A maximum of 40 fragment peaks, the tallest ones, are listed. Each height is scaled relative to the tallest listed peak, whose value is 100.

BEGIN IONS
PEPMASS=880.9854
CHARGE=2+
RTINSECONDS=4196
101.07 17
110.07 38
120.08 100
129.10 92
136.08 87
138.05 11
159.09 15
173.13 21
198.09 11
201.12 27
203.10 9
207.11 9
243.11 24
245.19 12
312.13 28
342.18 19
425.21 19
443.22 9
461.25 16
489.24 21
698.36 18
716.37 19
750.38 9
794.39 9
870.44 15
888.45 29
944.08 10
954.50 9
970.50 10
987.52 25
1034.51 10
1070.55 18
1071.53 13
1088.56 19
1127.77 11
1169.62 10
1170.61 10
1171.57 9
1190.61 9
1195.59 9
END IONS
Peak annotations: 120.08 (F immonium), 888.45 (b11), 987.52 (b12), 243.11 (int. GGAG), 489.24 (b6), 1088.56 (b13), 342.18 (int. VNQ), 716.37 (b9), 1070.55 (b13-H2O), 698.36 (b9-H2O), 101.07 (Q immonium), 461.25 (a6), 870.44 (b11-H2O), 245.19 (y2), 1169.62 (b14-H2O), 443.22 (int. TVNQ)
Matches:
1. FGGAGVGGITAVTVNQSLL (probable)
Elemental formula: C78H129N21O25
Precursor mass error: +5.3 ppm
Matched intensity: 43%
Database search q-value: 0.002
Protein match: Keratin, type II cytoskeletal 8 (Krt8, P11679)
Observed mass: 1759.956 Da
Stretches of unproven order: F1-V6, G7-I9, T10-A11, V14-S17

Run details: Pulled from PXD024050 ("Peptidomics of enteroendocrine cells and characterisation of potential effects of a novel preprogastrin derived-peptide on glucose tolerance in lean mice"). The biological source of the sample is Mus musculus. Data were acquired on peptides that had not been treated with a protease. Instrument: Q Exactive.